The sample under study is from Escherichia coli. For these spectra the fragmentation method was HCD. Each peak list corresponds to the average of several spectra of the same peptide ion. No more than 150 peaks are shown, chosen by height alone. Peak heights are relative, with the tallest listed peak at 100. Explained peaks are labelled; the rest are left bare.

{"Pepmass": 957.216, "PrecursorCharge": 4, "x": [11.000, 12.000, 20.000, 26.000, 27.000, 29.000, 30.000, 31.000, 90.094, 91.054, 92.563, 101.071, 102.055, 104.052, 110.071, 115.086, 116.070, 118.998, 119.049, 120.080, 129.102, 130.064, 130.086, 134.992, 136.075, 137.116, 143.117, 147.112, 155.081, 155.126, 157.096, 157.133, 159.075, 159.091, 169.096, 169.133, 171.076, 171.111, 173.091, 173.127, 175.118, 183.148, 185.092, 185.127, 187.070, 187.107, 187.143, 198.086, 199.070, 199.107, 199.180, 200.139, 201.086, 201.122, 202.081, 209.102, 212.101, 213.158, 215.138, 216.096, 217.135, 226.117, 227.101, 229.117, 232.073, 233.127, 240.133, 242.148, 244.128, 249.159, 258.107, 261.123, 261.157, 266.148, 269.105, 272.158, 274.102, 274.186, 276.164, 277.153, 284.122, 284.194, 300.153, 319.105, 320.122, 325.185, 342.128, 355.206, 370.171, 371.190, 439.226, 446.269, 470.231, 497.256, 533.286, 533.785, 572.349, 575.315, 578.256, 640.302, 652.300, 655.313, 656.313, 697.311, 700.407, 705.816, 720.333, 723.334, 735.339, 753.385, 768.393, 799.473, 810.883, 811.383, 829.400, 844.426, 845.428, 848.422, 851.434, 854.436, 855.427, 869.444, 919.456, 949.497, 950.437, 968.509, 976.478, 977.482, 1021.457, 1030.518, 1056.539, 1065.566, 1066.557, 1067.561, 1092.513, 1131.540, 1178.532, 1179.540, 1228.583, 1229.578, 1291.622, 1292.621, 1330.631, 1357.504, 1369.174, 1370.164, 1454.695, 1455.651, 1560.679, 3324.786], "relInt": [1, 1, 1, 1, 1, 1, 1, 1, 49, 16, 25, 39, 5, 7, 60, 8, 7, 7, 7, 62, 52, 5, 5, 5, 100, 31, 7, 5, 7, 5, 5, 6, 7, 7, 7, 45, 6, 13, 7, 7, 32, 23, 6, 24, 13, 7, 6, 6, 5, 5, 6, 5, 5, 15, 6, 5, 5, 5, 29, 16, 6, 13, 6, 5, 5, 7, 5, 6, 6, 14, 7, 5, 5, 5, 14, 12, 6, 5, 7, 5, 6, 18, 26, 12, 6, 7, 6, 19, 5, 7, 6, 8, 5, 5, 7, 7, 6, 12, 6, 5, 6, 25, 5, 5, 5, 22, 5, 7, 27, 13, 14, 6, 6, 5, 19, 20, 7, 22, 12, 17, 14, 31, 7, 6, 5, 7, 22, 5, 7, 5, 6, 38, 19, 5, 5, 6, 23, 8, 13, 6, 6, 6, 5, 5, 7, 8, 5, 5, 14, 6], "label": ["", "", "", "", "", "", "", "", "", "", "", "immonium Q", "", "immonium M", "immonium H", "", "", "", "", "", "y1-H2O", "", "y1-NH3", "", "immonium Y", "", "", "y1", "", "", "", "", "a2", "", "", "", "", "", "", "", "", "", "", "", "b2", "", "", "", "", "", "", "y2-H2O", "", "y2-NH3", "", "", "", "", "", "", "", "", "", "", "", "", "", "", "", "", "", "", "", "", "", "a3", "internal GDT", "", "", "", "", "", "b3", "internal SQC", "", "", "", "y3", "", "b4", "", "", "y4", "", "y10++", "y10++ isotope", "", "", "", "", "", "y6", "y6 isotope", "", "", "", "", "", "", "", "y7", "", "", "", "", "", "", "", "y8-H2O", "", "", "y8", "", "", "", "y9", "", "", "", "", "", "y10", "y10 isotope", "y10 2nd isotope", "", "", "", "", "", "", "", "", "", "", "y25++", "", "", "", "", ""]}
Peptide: ADLASQCMLGVPSYDRPLVQGDTN[Deamidated]DLPVTINADHAK - probable, 90%
Modifications: deamidation on N24 | Formula: C163H261N45O57S2 | Calculated monoisotopic mass: 3824.8349 Da | Share of listed intensity explained: 33% | Order not fixed by the main ion series: A1-D2, S5-V11, P12-L26, N31-A32, H34-A35